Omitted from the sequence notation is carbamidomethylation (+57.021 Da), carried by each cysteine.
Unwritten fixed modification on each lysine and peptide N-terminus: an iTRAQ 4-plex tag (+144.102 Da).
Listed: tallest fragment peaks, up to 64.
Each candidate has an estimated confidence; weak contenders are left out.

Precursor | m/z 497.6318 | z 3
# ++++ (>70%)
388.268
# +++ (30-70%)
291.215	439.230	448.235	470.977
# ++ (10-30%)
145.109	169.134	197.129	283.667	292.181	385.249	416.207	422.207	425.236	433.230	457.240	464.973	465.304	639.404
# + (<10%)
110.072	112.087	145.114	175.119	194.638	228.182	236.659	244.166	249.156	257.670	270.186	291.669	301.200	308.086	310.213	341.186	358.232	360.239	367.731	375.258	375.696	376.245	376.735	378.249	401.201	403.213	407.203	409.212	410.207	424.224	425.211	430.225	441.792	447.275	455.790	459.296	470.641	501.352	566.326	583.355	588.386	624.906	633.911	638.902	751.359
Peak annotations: 388.268 (y2+) | 439.230 (b6++) | 291.215 (y1+) | 465.304 (precursor-H3PO4+++ 13C) | 292.181 (b4-H3PO4++) | 464.973 (precursor-H3PO4+++) | 145.109 (intact tag) | 501.352 (y3+) | 310.213 (internal PVL) | 583.355 (b4-H3PO4+) | 430.225 (b6-H2O++) | 358.232 (b2+) | 257.670 (b3++) | 194.638 (y2++) | 249.156 (b3-NH3++) | 112.087 (imm R-NH3)
Interpretation: GRRS(ph)PVLLPK, probability 99%
Modified residues: phosphorylation on S4; Calculated mass: 1489.8738 Da; Share of listed intensity explained: 42%; Bonds covered: 6 of 9; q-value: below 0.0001; Organism: Mus musculus; Measured neutral mass: 1489.874 Da

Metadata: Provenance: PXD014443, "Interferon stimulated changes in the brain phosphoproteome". The sample is from Mus musculus. Experimental condition: material: primary astrocytes; extract: singly phosphorylated peptides; fraction: 2. Cleavage enzyme: trypsin. The instrument was Q Exactive.